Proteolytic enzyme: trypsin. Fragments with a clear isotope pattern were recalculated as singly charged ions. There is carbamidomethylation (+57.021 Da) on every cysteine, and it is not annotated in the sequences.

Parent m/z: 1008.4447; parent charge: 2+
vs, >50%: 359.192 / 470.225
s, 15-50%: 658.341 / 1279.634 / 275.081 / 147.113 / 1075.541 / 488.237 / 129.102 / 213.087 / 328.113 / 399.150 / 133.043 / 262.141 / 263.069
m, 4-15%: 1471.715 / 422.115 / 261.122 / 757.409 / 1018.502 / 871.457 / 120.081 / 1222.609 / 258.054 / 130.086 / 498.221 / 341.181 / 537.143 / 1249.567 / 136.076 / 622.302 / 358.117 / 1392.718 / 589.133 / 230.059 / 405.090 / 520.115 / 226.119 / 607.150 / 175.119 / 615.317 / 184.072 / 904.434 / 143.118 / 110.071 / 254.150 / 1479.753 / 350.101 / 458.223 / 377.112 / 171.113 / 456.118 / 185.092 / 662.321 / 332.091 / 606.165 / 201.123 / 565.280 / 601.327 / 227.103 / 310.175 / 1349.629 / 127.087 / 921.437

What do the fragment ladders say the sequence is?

The 2+ precursor at m/z 1008.4447 corresponds to a neutral mass of 2014.875 Da.

The y ladder begins at 19.018 (water plus a proton) and is read from the C-terminus:
y1 147.113: +128.095 = K
y2 262.141: +115.028 = D
y3 359.192: +97.051 = P
y4 488.237: +129.045 = E
y6 658.341: +170.104 = a gap that could be A + V, or G + L/I
y7 757.409: +99.068 = V
y8 871.457: +114.048 = N
y10 1075.541: +204.084 = a gap that could be F + G
y11 1222.609: +147.068 = F
y12 1279.634: +57.025 = G
y13 1392.718: +113.084 = L/I
y14 1479.753: +87.035 = S
Remainder from the last y ion to MH+: 536.13 = residues left unassigned

b series, N-terminal residue first, counted from a proton (1.007):
b2 275.081: +274.074 = a gap that could be C(+57.02) + N
b3 422.115: +147.034 = M(+15.99)
b4 537.143: +115.028 = D

Combined: [274.074]M(ox)DSLGF[204.084]NV[170.104]EPDK. These steps give only the mass of each gap. Mass does not tell L from I, so L stands for either.

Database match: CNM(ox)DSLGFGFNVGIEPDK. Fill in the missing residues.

274.074 = C(cam)N (calculated 274.074)
204.084 = GF (calculated 204.090)
170.104 = GI (calculated 170.106)
Its calculated mass is 2014.876 Da, and the precursor gives 2014.875.

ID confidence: very high, 99%
Assignments:
- y3, 359.19
- y4-H2O, 470.23
- y6, 658.34
- y12, 1279.63
- b2, 275.08
- y1, 147.11
- y10, 1075.54
- y4, 488.24
- y1-H2O, 129.10
- internal PD, 213.09
- a1, 133.04
- y2, 262.14
- internal M(ox)D, 263.07
- b3, 422.12
- y7, 757.41
- y8, 871.46
- immonium F, 120.08
- y11, 1222.61
- b2-NH3, 258.05
- y1-NH3, 130.09
- y3-H2O, 341.18
- b4, 537.14
- b3-CH4SO, 358.12
- y13, 1392.72
- b3-NH3, 405.09
- b4-NH3, 520.12
- b5-NH3, 607.15
- internal LG-CO, 143.12
- y14, 1479.75
- internal M(ox)DS, 350.10
- internal NM(ox)D, 377.11
- internal LG, 171.11
- internal PD-CO, 185.09
- internal M(ox)DS-H2O, 332.09
- b5-H2O, 606.17
- internal SL, 201.12
- internal EP, 227.10